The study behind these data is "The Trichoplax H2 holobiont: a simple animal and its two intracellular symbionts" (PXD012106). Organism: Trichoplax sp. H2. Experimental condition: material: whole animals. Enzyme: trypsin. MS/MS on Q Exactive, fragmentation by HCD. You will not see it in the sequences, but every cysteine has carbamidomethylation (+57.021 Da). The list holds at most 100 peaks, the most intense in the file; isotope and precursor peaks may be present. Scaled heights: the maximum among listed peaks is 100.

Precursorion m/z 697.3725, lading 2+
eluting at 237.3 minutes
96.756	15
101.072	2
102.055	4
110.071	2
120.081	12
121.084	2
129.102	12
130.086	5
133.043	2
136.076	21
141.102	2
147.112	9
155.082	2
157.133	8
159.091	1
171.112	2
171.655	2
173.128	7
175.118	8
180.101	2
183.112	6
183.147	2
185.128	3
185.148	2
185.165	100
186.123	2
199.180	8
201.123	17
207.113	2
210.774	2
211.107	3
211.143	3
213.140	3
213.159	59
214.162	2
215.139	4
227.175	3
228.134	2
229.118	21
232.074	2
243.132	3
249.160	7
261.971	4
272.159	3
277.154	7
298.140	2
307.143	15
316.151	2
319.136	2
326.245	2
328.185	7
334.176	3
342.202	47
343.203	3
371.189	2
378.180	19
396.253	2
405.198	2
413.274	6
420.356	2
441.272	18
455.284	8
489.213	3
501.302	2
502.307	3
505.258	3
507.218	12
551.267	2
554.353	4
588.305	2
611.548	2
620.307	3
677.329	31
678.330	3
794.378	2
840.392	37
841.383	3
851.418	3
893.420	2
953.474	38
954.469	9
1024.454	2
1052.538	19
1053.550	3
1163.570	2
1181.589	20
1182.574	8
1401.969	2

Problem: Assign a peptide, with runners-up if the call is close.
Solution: LVEVLYGLEACK
Posterior probability: 99%
Runners-up: none

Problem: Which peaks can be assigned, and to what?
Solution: 147.112 = y1 +K, 307.143 = y2 +C, 378.180 = y3 +A, 507.218 = y4 +E, 620.307 = y5 +L, 677.329 = y6 +G, 840.392 = y7 +Y, 953.474 = y8 +L, 1052.538 = y9 +V, 1181.589 = y10 +E, 213.159 = b2 +LV, 342.202 = b3 +E, 441.272 = b4 +V, 554.353 = b5 +L, 129.102 = y1-H2O, 130.086 = y1-NH3, 489.213 = y4-H2O, 1163.570 = y10-H2O, 185.165 = a2, 413.274 = a4, 171.112 = int. GL, 201.123 = int. VE-CO, 211.107 = int. VE-H2O, 215.139 = int. LE-CO, 229.118 = int. VE, 232.074 = int. AC, 243.132 = int. LE, 249.160 = int. LY-CO, 277.154 = int. LY, 328.185 = int. VEV, 334.176 = int. LYG, 371.189 = int. GLEA, 102.055 = imm E, 133.043 = imm C(cam), 136.076 = imm Y, 214.162 = b2 iso1, 343.203 = b3 iso1, 678.330 = y6 iso1, 954.469 = y8 iso1, 1053.550 = y9 iso1

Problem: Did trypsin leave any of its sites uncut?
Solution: None.

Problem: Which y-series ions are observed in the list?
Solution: y1, y2, y3, y4, y5, y6, y7, y8, y9 and y10.